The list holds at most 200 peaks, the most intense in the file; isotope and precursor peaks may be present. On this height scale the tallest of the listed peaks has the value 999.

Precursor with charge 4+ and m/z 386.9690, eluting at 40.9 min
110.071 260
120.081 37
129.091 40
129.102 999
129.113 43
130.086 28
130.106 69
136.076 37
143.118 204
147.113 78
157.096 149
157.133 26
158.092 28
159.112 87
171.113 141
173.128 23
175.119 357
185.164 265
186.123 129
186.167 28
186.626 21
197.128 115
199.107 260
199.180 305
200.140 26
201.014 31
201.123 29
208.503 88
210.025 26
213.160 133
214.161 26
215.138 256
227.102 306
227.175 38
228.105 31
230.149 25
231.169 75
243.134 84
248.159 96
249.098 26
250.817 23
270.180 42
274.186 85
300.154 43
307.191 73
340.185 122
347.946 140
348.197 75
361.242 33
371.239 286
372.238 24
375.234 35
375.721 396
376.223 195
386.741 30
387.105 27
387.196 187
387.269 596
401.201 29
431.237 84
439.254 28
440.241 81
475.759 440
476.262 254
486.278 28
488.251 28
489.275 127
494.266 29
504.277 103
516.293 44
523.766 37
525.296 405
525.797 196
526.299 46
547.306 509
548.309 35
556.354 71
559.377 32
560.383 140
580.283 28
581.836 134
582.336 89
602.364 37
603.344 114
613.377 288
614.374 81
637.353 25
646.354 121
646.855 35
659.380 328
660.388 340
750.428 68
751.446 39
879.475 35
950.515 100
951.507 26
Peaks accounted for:
175.119 → y1
274.186 → y2
371.239 → y3
186.123 → y3++
556.354 → y5
613.377 → y6
307.191 → y6++
750.428 → y7
375.721 → y7++
250.817 → y7+++
879.475 → y8
440.241 → y8++
950.515 → y9
475.759 → y9++
525.296 → y10++
581.836 → y11++
646.354 → y12++
431.237 → y12+++
347.946 → y13++++
157.096 → b2
523.766 → b11++
158.092 → y1-NH3
516.293 → y10-H2O++
637.353 → y12-H2O++
129.102 → a2
143.118 → internal-VA-CO
171.113 → internal-VA
185.164 → internal-IV-CO
197.128 → internal-VP
199.107 → internal-PE-CO
213.160 → internal-IV
215.138 → internal-EI-CO
227.102 → internal-PE
243.134 → internal-EI
300.154 → internal-VAE
340.185 → internal-PEI
439.254 → internal-VPEI
110.071 → Imm-H
129.113 → Imm-R
130.106 → a2 M+1
186.167 → internal-IV-CO M+1
186.626 → y3++ M+1
214.161 → internal-IV M+1
228.105 → internal-PE M+1
348.197 → y13++++ M+1
376.223 → y7++ M+1
476.262 → y9++ M+1
525.797 → y10++ M+1
526.299 → y10++ M+2
582.336 → y11++ M+1
646.855 → y12++ M+1
First choice: GVPEIVAEHGGKPVR (very high, 99%)
Modifications: none
Calculated monoisotopic mass: 1543.8471 Da
Intensity explained: 66%
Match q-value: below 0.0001
Protein match: Phosphomannomutase/phosphoglucomutase (manB, A0A9R0P5H0)
Organism: Amycolatopsis mediterranei
Residues the ladder does not order: G1-V2

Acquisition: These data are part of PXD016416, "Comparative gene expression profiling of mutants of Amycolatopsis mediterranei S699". The specimen is from Amycolatopsis mediterranei S699. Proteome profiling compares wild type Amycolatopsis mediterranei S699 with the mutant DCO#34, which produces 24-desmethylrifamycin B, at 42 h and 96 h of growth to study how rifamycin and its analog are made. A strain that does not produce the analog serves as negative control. Sample conditions: material: cells. The enzyme used for digestion was trypsin. Instrument for these spectra: Q Exactive.